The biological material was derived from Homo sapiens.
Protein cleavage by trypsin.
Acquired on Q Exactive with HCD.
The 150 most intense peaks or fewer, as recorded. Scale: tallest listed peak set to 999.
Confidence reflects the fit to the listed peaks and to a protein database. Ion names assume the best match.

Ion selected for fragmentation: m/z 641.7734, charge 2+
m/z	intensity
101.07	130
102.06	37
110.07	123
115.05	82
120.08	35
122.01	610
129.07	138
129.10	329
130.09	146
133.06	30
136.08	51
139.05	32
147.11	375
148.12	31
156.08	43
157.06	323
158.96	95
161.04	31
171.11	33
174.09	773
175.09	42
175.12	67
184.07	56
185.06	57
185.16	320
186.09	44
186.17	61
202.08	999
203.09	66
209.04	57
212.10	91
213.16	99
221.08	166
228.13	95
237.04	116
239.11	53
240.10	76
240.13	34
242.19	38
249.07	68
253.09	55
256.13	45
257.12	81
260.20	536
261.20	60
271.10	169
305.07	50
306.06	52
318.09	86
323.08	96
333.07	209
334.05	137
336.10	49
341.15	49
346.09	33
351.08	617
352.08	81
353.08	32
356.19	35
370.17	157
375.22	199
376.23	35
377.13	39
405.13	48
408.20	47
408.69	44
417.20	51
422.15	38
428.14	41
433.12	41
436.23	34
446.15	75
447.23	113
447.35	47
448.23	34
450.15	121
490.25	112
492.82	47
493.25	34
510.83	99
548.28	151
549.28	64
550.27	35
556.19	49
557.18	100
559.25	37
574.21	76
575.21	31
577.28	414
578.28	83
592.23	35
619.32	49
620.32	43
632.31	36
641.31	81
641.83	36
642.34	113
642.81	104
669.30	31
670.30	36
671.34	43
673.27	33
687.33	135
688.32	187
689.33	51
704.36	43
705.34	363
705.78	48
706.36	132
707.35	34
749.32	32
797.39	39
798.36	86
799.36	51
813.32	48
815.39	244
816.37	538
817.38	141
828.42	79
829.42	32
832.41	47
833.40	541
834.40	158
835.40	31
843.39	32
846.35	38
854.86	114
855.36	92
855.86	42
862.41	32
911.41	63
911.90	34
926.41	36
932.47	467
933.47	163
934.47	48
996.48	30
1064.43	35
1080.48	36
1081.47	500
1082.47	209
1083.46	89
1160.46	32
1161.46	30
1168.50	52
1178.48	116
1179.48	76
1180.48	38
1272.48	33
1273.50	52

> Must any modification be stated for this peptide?
Yes, this peptide carries methylthio (MMTS) blocking on C3 and deamidation on N9.

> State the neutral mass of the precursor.
1281.532 Da, found by subtracting 1.00728 from the m/z and multiplying the difference by 2.

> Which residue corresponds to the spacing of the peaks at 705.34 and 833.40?
A gap of 128.06 fits glutamine (Q), residue mass 128.06.

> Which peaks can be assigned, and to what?
- 147.11: y1 +K
- 260.20: y2 +L
- 375.22: y3 +N(deam)
- 490.25: y4 +D
- 577.28: y5 +S
- 705.34: y6 +Q
- 833.40: y7 +Q
- 417.20: y7(2+)
- 932.47: y8 +V
- 1081.47: y9 +C(mmts)
- 1168.50: y10 +S
- 202.08: b2 +NS
- 351.08: b3 +C(mmts)
- 450.15: b4 +V
- 129.10: y1-H2O
- 130.09: y1-NH3
- 242.19: y2-H2O
- 687.33: y6-H2O
- 688.32: y6-NH3
- 815.39: y7-H2O
- 816.37: y7-NH3
- 408.20: y7-H2O(2+)
- 408.69: y7-NH3(2+)
- 1064.43: y9-NH3
- 184.07: b2-H2O
- 185.06: b2-NH3
- 333.07: b3-H2O
- 334.05: b3-NH3
- 433.12: b4-NH3
- 174.09: a2
- 323.08: a3
- 422.15: a4
- 209.04: SC(mmts)-CO internal
- 221.08: C(mmts)V-CO internal
- 228.13: VQ internal
- 237.04: SC(mmts) internal
- 249.07: C(mmts)V internal
- 257.12: QQ internal
- 318.09: SDN(deam) internal
- 336.10: SC(mmts)V internal
- 356.19: VQQ internal
- 377.13: C(mmts)VQ internal
- 446.15: QSDN(deam) internal
- 101.07: imm Q
- 148.12: y1 13C
- 175.09: a2 13C
- 203.09: b2 13C
- 261.20: y2 13C
- 352.08: b3 13C
- 376.23: y3 13C
- 578.28: y5 13C
- 817.38: y7-NH3 13C
- 834.40: y7 13C
- 835.40: y7 13C2
- 933.47: y8 13C
- 934.47: y8 13C2
- 1082.47: y9 13C
- 1083.46: y9 13C2

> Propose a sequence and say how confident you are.
1. NSC(mmts)VQQSDN(deam)LK - secure

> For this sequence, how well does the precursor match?
The error is -0.5 ppm relative to the theoretical m/z of 641.7737.

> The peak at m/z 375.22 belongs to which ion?
The peak at m/z 375.22 is y3: the last 3 residues (NLK), charge 1+.

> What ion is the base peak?
m/z 202.08 is assigned as b2, that is, the first 2 residues (NS), charge 1+.

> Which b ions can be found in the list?
b2, b3 and b4.